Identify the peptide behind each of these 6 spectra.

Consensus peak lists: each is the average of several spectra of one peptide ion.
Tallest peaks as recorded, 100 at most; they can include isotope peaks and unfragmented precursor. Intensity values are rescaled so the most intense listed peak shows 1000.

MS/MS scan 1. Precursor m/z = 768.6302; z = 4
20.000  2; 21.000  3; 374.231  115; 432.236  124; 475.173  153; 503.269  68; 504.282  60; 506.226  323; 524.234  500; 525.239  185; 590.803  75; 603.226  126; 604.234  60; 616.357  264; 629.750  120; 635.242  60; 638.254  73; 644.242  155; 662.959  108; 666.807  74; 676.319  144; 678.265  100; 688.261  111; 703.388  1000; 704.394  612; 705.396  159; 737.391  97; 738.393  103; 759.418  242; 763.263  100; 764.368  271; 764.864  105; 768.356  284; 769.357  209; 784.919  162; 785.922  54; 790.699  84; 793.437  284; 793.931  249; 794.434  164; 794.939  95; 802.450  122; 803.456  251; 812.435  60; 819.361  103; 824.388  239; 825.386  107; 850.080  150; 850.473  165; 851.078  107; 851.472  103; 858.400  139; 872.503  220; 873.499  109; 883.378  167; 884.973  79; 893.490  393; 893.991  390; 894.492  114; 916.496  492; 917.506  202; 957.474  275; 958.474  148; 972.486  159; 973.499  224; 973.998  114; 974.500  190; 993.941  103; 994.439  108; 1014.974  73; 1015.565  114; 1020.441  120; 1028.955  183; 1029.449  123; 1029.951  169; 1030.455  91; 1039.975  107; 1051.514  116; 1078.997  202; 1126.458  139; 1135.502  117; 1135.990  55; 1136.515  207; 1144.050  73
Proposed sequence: EHASVPFDDQC[Carbamidomethyl]SILEKEAVNVSLENLK
How sure: 90%
Fragment annotation: 374.231 -> y3 | 475.173 -> int. PFDD | 503.269 -> y4 | 506.226 -> b5-H2O | 524.234 -> b5 | 525.239 -> b5 isotope | 603.226 -> int. PFDDQ | 604.234 -> int. PFDDQ isotope | 616.357 -> y5 | 635.242 -> b11-NH3 2+ | 678.265 -> b12-H2O 2+ | 703.388 -> y6 | 704.394 -> y6 isotope | 705.396 -> y6 2nd isotope | 763.263 -> int. PFDDQC[Carbamidomethyl] | 764.368 -> parent-NH3 4+ | 784.919 -> y14-NH3 2+ | 793.437 -> y14 2+ | 793.931 -> y14 2+ isotope | 794.434 -> y14 2+ 2nd isotope | 794.939 -> y14 2+ 3rd isotope | 802.450 -> y7 | 819.361 -> b22 3+ | 850.080 -> y22 3+ | 883.378 -> b8 | 884.973 -> y16-NH3 2+ | 893.490 -> y16 2+ | 893.991 -> y16 2+ isotope | 894.492 -> y16 2+ 2nd isotope | 916.496 -> y8 | 917.506 -> y8 isotope | 973.499 -> y17 2+ | 973.998 -> y17 2+ isotope | 974.500 -> y17 2+ 2nd isotope | 1015.565 -> y9 | 1020.441 -> b18-NH3 2+ | 1028.955 -> b18 2+ | 1029.449 -> b18 2+ isotope | 1029.951 -> b18 2+ 2nd isotope | 1030.455 -> b18 2+ 3rd isotope | 1126.458 -> b10 | 1135.502 -> b20 2+ | 1135.990 -> b20 2+ isotope | 1144.050 -> y20-NH3 2+

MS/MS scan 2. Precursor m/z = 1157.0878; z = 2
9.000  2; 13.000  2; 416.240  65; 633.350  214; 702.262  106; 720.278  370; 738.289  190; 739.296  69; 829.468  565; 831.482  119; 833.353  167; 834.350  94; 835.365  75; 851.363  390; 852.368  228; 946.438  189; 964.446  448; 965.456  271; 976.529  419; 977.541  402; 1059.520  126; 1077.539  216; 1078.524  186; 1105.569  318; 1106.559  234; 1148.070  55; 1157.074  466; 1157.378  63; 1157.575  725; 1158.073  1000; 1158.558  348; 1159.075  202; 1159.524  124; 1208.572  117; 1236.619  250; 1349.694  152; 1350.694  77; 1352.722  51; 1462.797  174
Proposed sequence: EADTSSFIILMEFPVAQLSSK
How sure: 90%
Fragment annotation: 416.240 -> y4-H2O | 633.350 -> y6 | 720.278 -> b7-H2O | 738.289 -> b7 | 739.296 -> b7 isotope | 829.468 -> y8 | 833.353 -> b8-H2O | 834.350 -> b8-H2O isotope | 835.365 -> b8-H2O 2nd isotope | 851.363 -> b8 | 852.368 -> b8 isotope | 946.438 -> b9-H2O | 964.446 -> b9 | 965.456 -> b9 isotope | 976.529 -> y9 | 977.541 -> y9 isotope | 1059.520 -> b10-H2O | 1077.539 -> b10 | 1078.524 -> b10 isotope | 1105.569 -> y10 | 1106.559 -> y10 isotope | 1148.070 -> parent-H2O 2+ | 1157.074 -> parent 2+ | 1157.575 -> parent 2+ isotope | 1158.073 -> parent 2+ 2nd isotope | 1158.558 -> parent 2+ 3rd isotope | 1208.572 -> b11 | 1236.619 -> y11 | 1349.694 -> y12 | 1350.694 -> y12 isotope | 1462.797 -> y13

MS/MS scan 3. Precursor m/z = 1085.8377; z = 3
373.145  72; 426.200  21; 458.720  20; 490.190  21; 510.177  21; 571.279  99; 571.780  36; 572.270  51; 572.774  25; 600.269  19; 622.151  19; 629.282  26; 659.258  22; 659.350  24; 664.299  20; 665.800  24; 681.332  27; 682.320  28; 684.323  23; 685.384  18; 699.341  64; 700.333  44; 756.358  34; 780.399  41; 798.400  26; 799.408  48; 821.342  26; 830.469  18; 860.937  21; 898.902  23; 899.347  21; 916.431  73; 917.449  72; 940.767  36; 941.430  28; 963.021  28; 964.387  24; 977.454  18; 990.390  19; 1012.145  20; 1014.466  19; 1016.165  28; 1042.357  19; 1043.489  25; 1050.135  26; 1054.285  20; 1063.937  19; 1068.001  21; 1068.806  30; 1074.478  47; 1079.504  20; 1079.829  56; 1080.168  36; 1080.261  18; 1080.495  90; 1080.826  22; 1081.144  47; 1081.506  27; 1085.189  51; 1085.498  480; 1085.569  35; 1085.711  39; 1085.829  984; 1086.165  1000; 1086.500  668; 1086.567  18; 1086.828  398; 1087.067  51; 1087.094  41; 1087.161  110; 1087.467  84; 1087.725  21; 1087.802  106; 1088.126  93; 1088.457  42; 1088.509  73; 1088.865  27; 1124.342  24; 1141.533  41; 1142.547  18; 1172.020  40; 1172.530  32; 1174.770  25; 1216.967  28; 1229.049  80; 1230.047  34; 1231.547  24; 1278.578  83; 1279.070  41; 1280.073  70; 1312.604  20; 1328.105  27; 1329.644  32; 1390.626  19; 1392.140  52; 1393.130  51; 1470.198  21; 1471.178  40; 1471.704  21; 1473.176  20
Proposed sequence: EWGVQ[Deamidated]VVDWQTQC[Carbamidomethyl]PTLADPGAPC[Carbamidomethyl]ALHYR
How sure: 85%
Fragment annotation: 373.145 -> b3 | 458.720 -> y7 2+ | 571.279 -> y10 2+ | 571.780 -> y10 2+ isotope | 659.350 -> y5 | 664.299 -> y12 2+ | 682.320 -> b6-H2O | 700.333 -> b6 | 799.408 -> b7 | 916.431 -> y7 | 917.449 -> y7 isotope | 1014.466 -> y18 2+ | 1079.829 -> parent-H2O 3+ | 1080.168 -> parent-H2O 3+ isotope | 1080.495 -> parent-H2O 3+ 2nd isotope | 1080.826 -> parent-H2O 3+ 3rd isotope | 1085.829 -> parent 3+ | 1086.165 -> parent 3+ isotope | 1086.500 -> parent 3+ 2nd isotope | 1086.828 -> parent 3+ 3rd isotope | 1141.533 -> y10 | 1142.547 -> y10 isotope | 1229.049 -> y21 2+ | 1278.578 -> y22 2+ | 1279.070 -> y22 2+ isotope | 1312.604 -> b11-NH3 | 1328.105 -> y23 2+ | 1329.644 -> b11

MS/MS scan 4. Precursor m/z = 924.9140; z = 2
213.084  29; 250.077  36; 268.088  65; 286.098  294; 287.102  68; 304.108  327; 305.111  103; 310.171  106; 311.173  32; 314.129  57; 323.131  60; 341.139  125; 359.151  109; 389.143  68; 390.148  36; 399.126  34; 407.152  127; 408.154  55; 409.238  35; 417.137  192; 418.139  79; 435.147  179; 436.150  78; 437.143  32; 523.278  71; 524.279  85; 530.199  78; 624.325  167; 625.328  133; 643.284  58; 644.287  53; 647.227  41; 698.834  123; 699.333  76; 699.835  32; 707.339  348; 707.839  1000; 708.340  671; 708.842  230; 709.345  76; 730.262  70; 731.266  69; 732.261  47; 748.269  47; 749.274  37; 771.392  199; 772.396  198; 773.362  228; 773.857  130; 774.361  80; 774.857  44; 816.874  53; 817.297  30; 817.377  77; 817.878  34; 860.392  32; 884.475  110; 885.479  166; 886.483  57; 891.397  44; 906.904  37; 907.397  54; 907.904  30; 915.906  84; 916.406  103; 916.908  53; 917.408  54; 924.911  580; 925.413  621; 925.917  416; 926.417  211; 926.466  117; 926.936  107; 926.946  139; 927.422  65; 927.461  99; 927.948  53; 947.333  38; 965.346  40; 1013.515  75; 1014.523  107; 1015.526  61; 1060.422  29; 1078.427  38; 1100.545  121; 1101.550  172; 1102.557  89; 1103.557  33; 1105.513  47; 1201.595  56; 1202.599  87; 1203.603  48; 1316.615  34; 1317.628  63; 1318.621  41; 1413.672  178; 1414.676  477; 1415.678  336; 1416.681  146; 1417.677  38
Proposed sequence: ESSMPDTSELFTN[Deamidated]VYK
How sure: 99%
Fragment annotation: 213.084 -> int. PD | 286.098 -> b3-H2O | 287.102 -> b3-H2O isotope | 304.108 -> b3 | 305.111 -> b3 isotope | 310.171 -> y2 | 311.173 -> y2 isotope | 314.129 -> int. PDT | 409.238 -> y3 | 417.137 -> b4-H2O | 418.139 -> b4-H2O isotope | 435.147 -> b4 | 436.150 -> b4 isotope | 524.279 -> y4 | 643.284 -> int. PDTSEL | 647.227 -> b6 | 698.834 -> y12-H2O 2+ | 699.333 -> y12-H2O 2+ isotope | 699.835 -> y12-H2O 2+ 2nd isotope | 707.839 -> y12 2+ | 708.340 -> y12 2+ isotope | 708.842 -> y12 2+ 2nd isotope | 709.345 -> y12 2+ 3rd isotope | 730.262 -> b7-H2O | 748.269 -> b7 | 749.274 -> b7 isotope | 773.362 -> y13 2+ | 773.857 -> y13 2+ isotope | 774.361 -> y13 2+ 2nd isotope | 774.857 -> y13 2+ 3rd isotope | 816.874 -> y14 2+ | 817.297 -> b8-H2O | 817.377 -> y14 2+ isotope | 817.878 -> y14 2+ 2nd isotope | 860.392 -> y15 2+ | 885.479 -> y7 | 886.483 -> y7 isotope | 915.906 -> parent-H2O 2+ | 916.406 -> parent-NH3 2+ | 916.908 -> parent-NH3 2+ isotope | 917.408 -> parent-NH3 2+ 2nd isotope | 924.911 -> parent 2+ | 925.413 -> parent 2+ isotope | 925.917 -> parent 2+ 2nd isotope | 926.417 -> parent 2+ 3rd isotope | 1014.523 -> y8 | 1015.526 -> y8 isotope | 1101.550 -> y9 | 1102.557 -> y9 isotope | 1103.557 -> y9 2nd isotope | 1202.599 -> y10 | 1203.603 -> y10 isotope | 1317.628 -> y11 | 1318.621 -> y11 isotope | 1414.676 -> y12 | 1415.678 -> y12 isotope | 1416.681 -> y12 2nd isotope | 1417.677 -> y12 3rd isotope

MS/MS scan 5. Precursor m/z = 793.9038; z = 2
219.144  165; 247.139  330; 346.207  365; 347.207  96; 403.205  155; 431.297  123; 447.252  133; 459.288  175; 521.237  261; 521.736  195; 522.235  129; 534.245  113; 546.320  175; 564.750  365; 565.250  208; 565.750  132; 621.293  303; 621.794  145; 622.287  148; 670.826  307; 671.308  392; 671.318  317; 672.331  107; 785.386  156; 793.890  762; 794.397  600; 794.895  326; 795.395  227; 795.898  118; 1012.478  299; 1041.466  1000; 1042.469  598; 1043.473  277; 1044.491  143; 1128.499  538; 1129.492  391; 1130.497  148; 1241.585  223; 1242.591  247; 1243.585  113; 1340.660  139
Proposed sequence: FVVLSPC[Carbamidomethyl]LHMMPR
How sure: 99%
Fragment annotation: 219.144 -> a2 | 247.139 -> b2 | 346.207 -> b3 | 347.207 -> b3 isotope | 403.205 -> y3 | 431.297 -> a4 | 459.288 -> b4 | 521.237 -> y8 2+ | 521.736 -> y8 2+ isotope | 522.235 -> y8 2+ 2nd isotope | 534.245 -> y4 | 546.320 -> b5 | 564.750 -> y9 2+ | 565.250 -> y9 2+ isotope | 565.750 -> y9 2+ 2nd isotope | 621.293 -> y10 2+ | 621.794 -> y10 2+ isotope | 622.287 -> y10 2+ 2nd isotope | 670.826 -> y11 2+ | 671.308 -> y5 | 671.318 -> y11 2+ isotope | 785.386 -> parent-NH3 2+ | 793.890 -> parent 2+ | 794.397 -> parent 2+ isotope | 794.895 -> parent 2+ 2nd isotope | 795.395 -> parent 2+ 3rd isotope | 1041.466 -> y8 | 1042.469 -> y8 isotope | 1043.473 -> y8 2nd isotope | 1044.491 -> y8 3rd isotope | 1128.499 -> y9 | 1129.492 -> y9 isotope | 1130.497 -> y9 2nd isotope | 1241.585 -> y10 | 1242.591 -> y10 isotope | 1243.585 -> y10 2nd isotope | 1340.660 -> y11

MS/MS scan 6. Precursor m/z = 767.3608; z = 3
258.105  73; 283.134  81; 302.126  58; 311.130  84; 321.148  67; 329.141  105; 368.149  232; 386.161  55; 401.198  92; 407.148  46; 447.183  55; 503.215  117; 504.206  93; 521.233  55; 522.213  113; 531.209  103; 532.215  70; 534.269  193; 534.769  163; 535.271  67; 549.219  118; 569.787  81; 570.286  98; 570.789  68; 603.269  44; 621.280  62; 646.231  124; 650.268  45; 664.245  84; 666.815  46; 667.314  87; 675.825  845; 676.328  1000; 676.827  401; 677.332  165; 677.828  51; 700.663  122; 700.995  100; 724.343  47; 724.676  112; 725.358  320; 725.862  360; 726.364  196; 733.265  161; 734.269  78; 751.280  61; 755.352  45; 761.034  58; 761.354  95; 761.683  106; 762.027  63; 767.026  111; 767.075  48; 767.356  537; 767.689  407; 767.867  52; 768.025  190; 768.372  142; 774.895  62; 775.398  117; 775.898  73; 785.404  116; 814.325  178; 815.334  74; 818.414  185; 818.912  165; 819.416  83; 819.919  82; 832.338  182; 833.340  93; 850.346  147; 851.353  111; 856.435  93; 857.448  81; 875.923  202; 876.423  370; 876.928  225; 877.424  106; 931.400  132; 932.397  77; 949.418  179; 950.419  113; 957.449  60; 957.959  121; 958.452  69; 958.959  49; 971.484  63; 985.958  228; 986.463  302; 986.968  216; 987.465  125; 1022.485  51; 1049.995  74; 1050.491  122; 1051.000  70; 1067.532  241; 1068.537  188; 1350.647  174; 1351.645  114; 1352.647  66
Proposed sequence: EAGAGYDSVVPDAPN[Deamidated]AGEHTLTK
How sure: 99%
Fragment annotation: 258.105 -> b3 | 302.126 -> int. DSV | 311.130 -> b4-H2O | 329.141 -> b4 | 368.149 -> b5-H2O | 386.161 -> b5 | 401.198 -> int. DSVV | 407.148 -> int. AGYD | 521.233 -> a6 | 531.209 -> b6-H2O | 532.215 -> b6-H2O isotope | 549.219 -> b6 | 570.286 -> y11 2+ | 570.789 -> y11 2+ isotope | 646.231 -> b7-H2O | 664.245 -> b7 | 667.314 -> y13-H2O 2+ | 676.328 -> y13 2+ | 676.827 -> y13 2+ isotope | 677.332 -> y13 2+ 2nd isotope | 677.828 -> y13 2+ 3rd isotope | 700.663 -> y21 3+ | 700.995 -> y21 3+ isotope | 724.343 -> y22 3+ | 724.676 -> y22 3+ isotope | 725.862 -> y14 2+ | 726.364 -> y14 2+ isotope | 733.265 -> b8-H2O | 734.269 -> b8-H2O isotope | 751.280 -> b8 | 761.354 -> parent-H2O 3+ | 761.683 -> parent-H2O 3+ isotope | 762.027 -> parent-H2O 3+ 2nd isotope | 767.356 -> parent 3+ | 767.689 -> parent 3+ isotope | 768.025 -> parent 3+ 2nd isotope | 768.372 -> parent 3+ 3rd isotope | 775.398 -> y15 2+ | 775.898 -> y15 2+ isotope | 785.404 -> y7 | 832.338 -> b9-H2O | 833.340 -> b9-H2O isotope | 850.346 -> b9 | 851.353 -> b9 isotope | 856.435 -> y8 | 857.448 -> y8 isotope | 876.423 -> y17 2+ | 876.928 -> y17 2+ isotope | 877.424 -> y17 2+ 2nd isotope | 931.400 -> b10-H2O | 932.397 -> b10-H2O isotope | 949.418 -> b10 | 950.419 -> b10 isotope | 957.959 -> y18 2+ | 958.452 -> y18 2+ isotope | 958.959 -> y18 2+ 2nd isotope | 971.484 -> y9 | 986.463 -> y19 2+ | 986.968 -> y19 2+ isotope | 987.465 -> y19 2+ 2nd isotope | 1050.491 -> y21 2+ | 1051.000 -> y21 2+ isotope

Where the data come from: The biological source of the sample is Zea mays. Fragmentation by CID.